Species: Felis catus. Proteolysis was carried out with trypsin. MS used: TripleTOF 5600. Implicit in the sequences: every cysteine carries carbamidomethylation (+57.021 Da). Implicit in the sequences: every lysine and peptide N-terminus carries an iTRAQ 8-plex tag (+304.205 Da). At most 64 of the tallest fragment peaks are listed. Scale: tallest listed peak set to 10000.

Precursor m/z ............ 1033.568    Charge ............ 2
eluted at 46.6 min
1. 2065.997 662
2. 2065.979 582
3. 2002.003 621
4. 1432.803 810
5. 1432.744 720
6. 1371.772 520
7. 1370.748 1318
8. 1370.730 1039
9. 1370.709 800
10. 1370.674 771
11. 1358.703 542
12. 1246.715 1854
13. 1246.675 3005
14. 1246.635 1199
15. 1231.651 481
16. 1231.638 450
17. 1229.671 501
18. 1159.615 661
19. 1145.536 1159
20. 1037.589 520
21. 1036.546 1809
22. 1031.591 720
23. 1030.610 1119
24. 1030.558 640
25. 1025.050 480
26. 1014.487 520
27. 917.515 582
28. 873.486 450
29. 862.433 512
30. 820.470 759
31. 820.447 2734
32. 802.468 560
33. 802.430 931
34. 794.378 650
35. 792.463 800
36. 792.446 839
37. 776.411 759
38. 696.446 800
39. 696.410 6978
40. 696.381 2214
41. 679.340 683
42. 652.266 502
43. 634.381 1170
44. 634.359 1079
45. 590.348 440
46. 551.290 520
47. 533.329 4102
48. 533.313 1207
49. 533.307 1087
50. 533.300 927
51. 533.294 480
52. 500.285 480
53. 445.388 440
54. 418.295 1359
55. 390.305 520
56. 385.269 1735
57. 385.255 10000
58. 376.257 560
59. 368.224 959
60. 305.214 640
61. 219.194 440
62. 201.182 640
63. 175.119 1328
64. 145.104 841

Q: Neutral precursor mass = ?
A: Mass (neutral) 2065.121 Da, computed as (m/z − 1.00728) × 2.

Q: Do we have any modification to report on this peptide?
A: No modification to report.

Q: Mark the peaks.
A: 385.26 (y3); 696.41 (y6); 533.33 (b2); 1246.68 (y11); 820.45 (b4); 1036.55 (y9); 418.30 (b1); 175.12 (y1); 634.38 (b3); 1370.73 (b9); 368.22 (y3-NH3); 802.43 (b4-H2O); 792.46 (a4); 1432.74 (y12); 305.21 (tag ion); 917.52 (b5); 390.31 (a1); 1229.67 (y11-NH3); 500.29 (y4); 1025.05 (prec-NH3^2)

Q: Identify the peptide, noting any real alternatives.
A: LDTWPLPQDPVDPLR
Estimated probability: 0.99

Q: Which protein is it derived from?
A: Interferon induced protein with tetratricopeptide repeats 2 (IFIT2, A0ABI7WBZ4), residues 193 to 207.

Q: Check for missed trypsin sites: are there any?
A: The peptide contains none.

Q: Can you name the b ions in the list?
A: b1, b2, b3, b4, b5 and b9.

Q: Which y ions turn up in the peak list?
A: y1, y3, y4, y6, y9, y11 and y12.